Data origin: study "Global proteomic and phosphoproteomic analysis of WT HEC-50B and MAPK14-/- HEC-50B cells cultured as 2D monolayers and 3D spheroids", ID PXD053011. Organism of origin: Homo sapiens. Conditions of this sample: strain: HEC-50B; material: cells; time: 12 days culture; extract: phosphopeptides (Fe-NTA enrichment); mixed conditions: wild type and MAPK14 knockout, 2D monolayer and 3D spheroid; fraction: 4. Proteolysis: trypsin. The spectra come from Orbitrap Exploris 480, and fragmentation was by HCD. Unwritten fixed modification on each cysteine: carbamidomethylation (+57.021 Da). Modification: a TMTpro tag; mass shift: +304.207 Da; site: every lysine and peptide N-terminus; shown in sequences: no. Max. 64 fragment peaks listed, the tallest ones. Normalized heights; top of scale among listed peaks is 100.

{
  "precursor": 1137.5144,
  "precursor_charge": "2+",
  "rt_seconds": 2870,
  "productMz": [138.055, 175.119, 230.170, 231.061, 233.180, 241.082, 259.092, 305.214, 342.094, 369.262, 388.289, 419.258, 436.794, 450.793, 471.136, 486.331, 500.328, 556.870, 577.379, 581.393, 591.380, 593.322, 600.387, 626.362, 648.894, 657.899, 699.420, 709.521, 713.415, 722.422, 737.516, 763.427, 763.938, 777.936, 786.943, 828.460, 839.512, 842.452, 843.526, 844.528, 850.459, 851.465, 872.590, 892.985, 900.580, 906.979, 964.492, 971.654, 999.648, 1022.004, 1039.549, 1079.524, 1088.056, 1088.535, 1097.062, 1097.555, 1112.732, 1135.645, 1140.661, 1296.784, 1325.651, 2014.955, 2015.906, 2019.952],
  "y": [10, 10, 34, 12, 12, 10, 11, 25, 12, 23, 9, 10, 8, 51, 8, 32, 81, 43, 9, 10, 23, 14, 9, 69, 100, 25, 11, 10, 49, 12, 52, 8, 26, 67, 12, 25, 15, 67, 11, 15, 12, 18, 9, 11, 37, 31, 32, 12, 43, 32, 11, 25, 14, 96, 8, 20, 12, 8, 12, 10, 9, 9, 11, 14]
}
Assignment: KYVIS(ph)DEEEEDDD
Assignment confidence: 99%
Modifications: phosphorylation on S5 | Theoretical neutral mass: 2273.0121 Da | Mass error: +0.9 ppm | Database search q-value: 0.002 | Taxon: Homo sapiens | Observed mass: 2273.014 Da | Residues the ladder does not order: S5-D13
Ions assigned: 231.061 [y_2-H2O+], 241.082 [internal EE-H2O], 259.092 [internal EE], 305.214 [intact tag], 648.894 [b_6-H3PO4++], 709.521 [a_1+], 713.415 [b_7-H3PO4++], 737.516 [b_1+], 777.936 [b_8-H3PO4++], 842.452 [b_9-H3PO4++], 872.590 [a_2+], 900.580 [b_2+], 906.979 [b_10-H3PO4++], 964.492 [b_11-H3PO4++], 971.654 [a_3+], 999.648 [b_3+], 1022.004 [b_12-H3PO4++], 1088.535 [p-H3PO4++], 1112.732 [b_4+], 1296.784 [b_6-H3PO4+]